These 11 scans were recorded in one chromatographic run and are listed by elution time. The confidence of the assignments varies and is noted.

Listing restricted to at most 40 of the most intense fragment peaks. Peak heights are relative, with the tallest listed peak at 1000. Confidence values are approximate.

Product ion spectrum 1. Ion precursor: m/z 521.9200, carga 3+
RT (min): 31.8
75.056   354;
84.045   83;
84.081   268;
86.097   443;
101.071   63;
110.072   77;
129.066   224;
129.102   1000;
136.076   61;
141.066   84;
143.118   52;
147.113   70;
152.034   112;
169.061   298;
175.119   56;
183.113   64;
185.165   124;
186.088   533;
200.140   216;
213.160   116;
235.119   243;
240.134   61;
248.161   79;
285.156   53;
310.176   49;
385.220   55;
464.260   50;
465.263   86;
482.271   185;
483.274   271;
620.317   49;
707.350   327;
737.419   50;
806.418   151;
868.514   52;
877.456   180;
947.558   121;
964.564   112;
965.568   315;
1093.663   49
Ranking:
  AGDDASGLAVSEK[+57.0215]MR: 35%
Fragment assignments: imm E-H2O (84.045); imm L/I (86.097); a2+ (101.071); b2+ (129.066); y1+ (175.119); y4+ (620.317); y5+ (707.350); y6+ (806.418); y7+ (877.456)

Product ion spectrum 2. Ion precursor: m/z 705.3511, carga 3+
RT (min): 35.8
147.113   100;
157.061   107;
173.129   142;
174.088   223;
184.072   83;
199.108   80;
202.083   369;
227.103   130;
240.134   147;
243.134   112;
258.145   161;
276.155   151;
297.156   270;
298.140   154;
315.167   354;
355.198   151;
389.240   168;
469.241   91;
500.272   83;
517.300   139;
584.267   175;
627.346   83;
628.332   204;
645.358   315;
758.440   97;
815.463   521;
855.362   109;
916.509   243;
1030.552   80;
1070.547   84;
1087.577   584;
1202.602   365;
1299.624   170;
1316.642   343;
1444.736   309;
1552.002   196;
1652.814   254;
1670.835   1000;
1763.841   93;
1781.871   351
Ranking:
  NSIEPEKNN[+0.9840]GNTGIQQLEK: 95%
Explained intensity: 91%
Bond coverage: 16 of 18
Fragment assignments: y1+ (147.113); a2+ (174.088); b2-H2O+ (184.072); int EP-CO (199.108); b2+ (202.083); int EP (227.103); int IE (243.134); y2-H2O+ (258.145); y2+ (276.155); b3-H2O+ (297.156); b3-NH3+ (298.140); b3+ (315.167); int PEK (355.198); y3+ (389.240); int PEKN (469.241); y4-NH3+ (500.272); y4+ (517.300); int PEKNN[+0.9840] (584.267); y5-H2O+ (627.346); y5-NH3+ (628.332); y5+ (645.358); y6+ (758.440); y7+ (815.463); y8+ (916.509); y9+ (1030.552); y10-NH3+ (1070.547); y10+ (1087.577); y11+ (1202.602); y12-NH3+ (1299.624); y12+ (1316.642); y13+ (1444.736); y15-H2O+ (1652.814); y15+ (1670.835); y16-H2O+ (1781.871)

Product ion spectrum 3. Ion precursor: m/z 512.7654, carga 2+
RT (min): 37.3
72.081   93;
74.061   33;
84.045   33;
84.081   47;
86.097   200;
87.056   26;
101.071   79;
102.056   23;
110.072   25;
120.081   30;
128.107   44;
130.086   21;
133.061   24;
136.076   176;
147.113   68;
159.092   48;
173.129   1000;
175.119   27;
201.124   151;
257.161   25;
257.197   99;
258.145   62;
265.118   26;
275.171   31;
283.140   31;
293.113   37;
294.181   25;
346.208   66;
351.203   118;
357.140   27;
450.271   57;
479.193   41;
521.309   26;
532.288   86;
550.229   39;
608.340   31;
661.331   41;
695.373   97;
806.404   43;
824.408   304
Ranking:
  SIESSAVGFK: 90%
Explained intensity: 70%
Bond coverage: 8 of 9
Fragment assignments: imm V (72.081); imm E-H2O (84.045); imm K-NH3 (84.081); imm L/I (86.097); imm E (102.056); imm F (120.081); y1-NH3+ (130.086); y1+ (147.113); a2+ (173.129); b2+ (201.124); int SAV (258.145); y2+ (294.181); y3+ (351.203); y4+ (450.271); y5+ (521.309); y6+ (608.340); y7+ (695.373); y8-H2O+ (806.404); y8+ (824.408)

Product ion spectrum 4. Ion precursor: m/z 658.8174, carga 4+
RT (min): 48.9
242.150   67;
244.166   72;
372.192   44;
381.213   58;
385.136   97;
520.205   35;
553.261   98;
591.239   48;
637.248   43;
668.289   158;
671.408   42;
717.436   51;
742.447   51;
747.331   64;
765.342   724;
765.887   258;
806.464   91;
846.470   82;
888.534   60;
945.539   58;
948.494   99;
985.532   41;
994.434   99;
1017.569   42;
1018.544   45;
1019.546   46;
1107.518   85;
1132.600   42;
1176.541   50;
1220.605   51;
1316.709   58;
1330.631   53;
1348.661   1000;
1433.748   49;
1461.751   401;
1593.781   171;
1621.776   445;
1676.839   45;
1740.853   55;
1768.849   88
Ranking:
  AGLISAHRPDSQDIC[+57.0215]FVPN[+0.9840]GDYAK: 90%
Explained intensity: 71%
Bond coverage: 11 of 23
Fragment assignments: b3+ (242.150); y3+ (381.213); int PN[+0.9840]GD (385.136); y5+ (553.261); y6+ (668.289); y7-H2O+ (747.331); y7+ (765.342); b8+ (806.464); b10+ (1018.544); b10+ iso1 (1019.546); b13+ (1348.661); a14+ (1433.748); b14+ (1461.751); a15+ (1593.781); b15+ (1621.776); a16+ (1740.853); b16+ (1768.849)

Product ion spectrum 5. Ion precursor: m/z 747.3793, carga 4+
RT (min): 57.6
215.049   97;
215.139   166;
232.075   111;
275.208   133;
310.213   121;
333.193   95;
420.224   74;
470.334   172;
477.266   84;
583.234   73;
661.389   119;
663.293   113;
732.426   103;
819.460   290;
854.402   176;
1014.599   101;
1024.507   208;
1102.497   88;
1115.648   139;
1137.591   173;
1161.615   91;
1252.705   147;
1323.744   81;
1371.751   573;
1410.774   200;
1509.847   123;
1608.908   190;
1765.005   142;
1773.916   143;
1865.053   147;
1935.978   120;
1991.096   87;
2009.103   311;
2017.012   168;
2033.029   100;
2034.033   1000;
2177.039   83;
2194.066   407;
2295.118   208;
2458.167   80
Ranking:
  ITLAEYTC[+57.0215]PYC[+57.0215]NKPINDLSAALSDKK selected as M+1: 90%
Explained intensity: 55%
Bond coverage: 13 of 25
Fragment assignments: b2+ (215.139); y2+ (275.208); b3-H2O+ (310.213); y4+ (477.266); y6+ (661.389); int PYC[+57.0215]NK (663.293); y7+ (732.426); y8+ (819.460); y11+ (1161.615); y13+ (1371.751); y16+ (1773.916); y18-NH3+ (2017.012); y18+ (2034.033); y19-NH3+ (2177.039); y19+ (2194.066); y20+ (2295.118); y21+ (2458.167)

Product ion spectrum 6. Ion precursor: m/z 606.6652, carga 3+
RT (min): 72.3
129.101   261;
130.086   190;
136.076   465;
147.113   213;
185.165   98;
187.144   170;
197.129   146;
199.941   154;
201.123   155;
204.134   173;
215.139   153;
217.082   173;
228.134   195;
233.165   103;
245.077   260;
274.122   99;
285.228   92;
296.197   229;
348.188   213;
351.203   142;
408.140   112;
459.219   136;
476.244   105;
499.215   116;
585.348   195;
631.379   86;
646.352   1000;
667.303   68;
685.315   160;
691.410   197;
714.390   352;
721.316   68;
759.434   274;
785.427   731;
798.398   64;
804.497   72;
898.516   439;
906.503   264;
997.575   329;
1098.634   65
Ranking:
  GPDTQSVILFLGLQGSGK selected as M+1: 99%
Explained intensity: 38%
Bond coverage: 10 of 17
Fragment assignments: y1-H2O+ (129.101); y1-NH3+ (130.086); y1+ (147.113); y2+ (204.134); y4+ (348.188); y5-NH3+ (459.219); y5+ (476.244); b5+ (499.215); y7+ (646.352); b7-H2O+ (667.303); b7+ (685.315); y8+ (759.434); b8+ (798.398); y9+ (906.503)

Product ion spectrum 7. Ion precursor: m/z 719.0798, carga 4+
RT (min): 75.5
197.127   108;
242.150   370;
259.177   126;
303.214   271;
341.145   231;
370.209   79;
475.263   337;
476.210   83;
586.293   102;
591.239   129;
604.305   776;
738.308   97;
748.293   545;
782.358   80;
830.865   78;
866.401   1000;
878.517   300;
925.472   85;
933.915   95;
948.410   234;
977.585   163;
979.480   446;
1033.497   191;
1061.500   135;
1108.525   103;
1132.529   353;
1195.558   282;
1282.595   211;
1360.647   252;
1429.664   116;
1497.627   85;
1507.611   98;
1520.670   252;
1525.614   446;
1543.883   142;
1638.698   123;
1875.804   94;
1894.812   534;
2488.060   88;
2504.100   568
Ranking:
  AGLQPGADISIALDC[+57.0215]ASSELFDEGDRK + a calcium ion in place of two protons (+37.947 Da) (site open): 90%
Fragment assignments: b3+ (242.150); y2+ (303.214); b4+ (370.209); y4+ (475.263); y5-H2O+ (586.293); y5+ (604.305); b8+ (748.293); y7+ (866.401); b10+ (948.410); y8+ (979.480); a11+ (1033.497); b11+ (1061.500); y9+ (1108.525); b12+ (1132.529); y10+ (1195.558); y11+ (1282.595); b14+ (1360.647); b15+ (1520.670); b19+ (1894.812); y23+ (2504.100)

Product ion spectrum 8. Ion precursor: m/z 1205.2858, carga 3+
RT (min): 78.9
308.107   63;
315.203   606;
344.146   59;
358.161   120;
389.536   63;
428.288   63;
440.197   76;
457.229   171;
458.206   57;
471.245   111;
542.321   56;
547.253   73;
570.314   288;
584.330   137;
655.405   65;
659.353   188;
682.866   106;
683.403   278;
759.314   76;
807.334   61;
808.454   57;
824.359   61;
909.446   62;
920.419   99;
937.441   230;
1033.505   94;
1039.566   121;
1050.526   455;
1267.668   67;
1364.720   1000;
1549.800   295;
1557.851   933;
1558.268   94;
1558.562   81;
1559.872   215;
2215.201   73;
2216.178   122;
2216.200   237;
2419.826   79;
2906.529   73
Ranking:
  FC[+57.0215]ANTLFDSIN[+0.9840]IPATNFKPPVSLQQGLYNTIK selected as M+1: 40%
  FC[+57.0215]AN[+0.9840]TLFDSINIPATNFKPPVSLQQGLYNTIK selected as M+1: 15%
Fragment assignments for the leading candidate: b2+ (308.107); y7+ (808.454); y14+ (1557.851); y20+ (2216.200); y26+ (2906.529)

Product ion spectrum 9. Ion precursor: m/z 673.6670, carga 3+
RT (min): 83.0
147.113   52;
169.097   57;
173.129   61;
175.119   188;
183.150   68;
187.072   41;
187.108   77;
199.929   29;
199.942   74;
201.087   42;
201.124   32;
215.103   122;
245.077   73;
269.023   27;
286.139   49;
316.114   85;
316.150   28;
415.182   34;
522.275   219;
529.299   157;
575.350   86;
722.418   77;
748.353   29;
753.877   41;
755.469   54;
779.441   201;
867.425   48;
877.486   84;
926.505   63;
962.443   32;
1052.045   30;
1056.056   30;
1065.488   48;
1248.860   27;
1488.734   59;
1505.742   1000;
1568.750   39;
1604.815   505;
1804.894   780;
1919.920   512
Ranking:
  VDAEVPLSEMFGFSTVLR plus a sodium ion in place of a proton (+21.982 Da), site not determined: 90%
Fragment assignments: int LS-CO (173.129); y1+ (175.119); int DA (187.072); a2+ (187.108); int AE (201.087); int LS (201.124); b2+ (215.103); b3+ (286.139); int DAE (316.114); b4+ (415.182); y5+ (575.350); y6+ (722.418); y7+ (779.441); y15++ (867.425); y8+ (926.505); b9+ (962.443); y13+ (1505.742); y14+ (1604.815); y16+ (1804.894); y17+ (1919.920)

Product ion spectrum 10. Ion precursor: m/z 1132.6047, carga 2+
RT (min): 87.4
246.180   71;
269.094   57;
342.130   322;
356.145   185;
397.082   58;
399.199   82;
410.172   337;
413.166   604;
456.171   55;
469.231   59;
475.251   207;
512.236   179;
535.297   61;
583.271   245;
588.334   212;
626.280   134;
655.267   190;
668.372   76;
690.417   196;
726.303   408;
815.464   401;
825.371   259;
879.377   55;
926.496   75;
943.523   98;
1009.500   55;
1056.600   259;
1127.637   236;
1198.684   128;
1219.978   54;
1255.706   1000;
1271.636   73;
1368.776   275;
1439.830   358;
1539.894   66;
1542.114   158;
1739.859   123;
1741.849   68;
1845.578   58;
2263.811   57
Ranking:
  [+43.0058]-GVNPDEAVAIGAAIQGGILGGDVK: 70%
Fragment assignments: y2+ (246.180); int PDE (342.130); int PDEA (413.166); int NPDE (456.171); y5+ (475.251); int PDEAV (512.236); int PDEAVA (583.271); y6+ (588.334); b6+ (655.267); b7+ (726.303); y9+ (815.464); b8+ (825.371); b9-NH3+ (879.377); y10-NH3+ (926.496); y10+ (943.523); b10+ (1009.500); y11+ (1056.600); y12+ (1127.637); y13+ (1198.684); y14+ (1255.706); y15+ (1368.776); y16+ (1439.830)

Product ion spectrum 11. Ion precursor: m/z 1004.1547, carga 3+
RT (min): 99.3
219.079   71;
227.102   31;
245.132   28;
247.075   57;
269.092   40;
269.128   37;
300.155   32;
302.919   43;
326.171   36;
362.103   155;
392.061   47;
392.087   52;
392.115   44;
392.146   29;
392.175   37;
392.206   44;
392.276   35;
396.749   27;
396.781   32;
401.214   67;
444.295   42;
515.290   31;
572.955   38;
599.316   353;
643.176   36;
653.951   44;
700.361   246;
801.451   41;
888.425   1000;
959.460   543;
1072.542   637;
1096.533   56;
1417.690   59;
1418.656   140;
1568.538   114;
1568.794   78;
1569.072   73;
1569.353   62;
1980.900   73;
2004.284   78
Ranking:
  DMDFDGLLAALATGTVDMVLAGMTPTPER selected as M+2: 90%
Explained intensity: 69%
Bond coverage: 9 of 28
Fragment assignments: a2+ (219.079); int PE (227.102); b2+ (247.075); int TPT (300.155); b3+ (362.103); y3+ (401.214); y5+ (599.316); y6+ (700.361); y8+ (888.425); y9+ (959.460); y10+ (1072.542); y13+ (1417.690)

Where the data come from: Conditions of this sample: organism: Treponema phagedenis; material: cell pellet. Protease for the digest: trypsin. For these measurements the instrument was Q Exactive.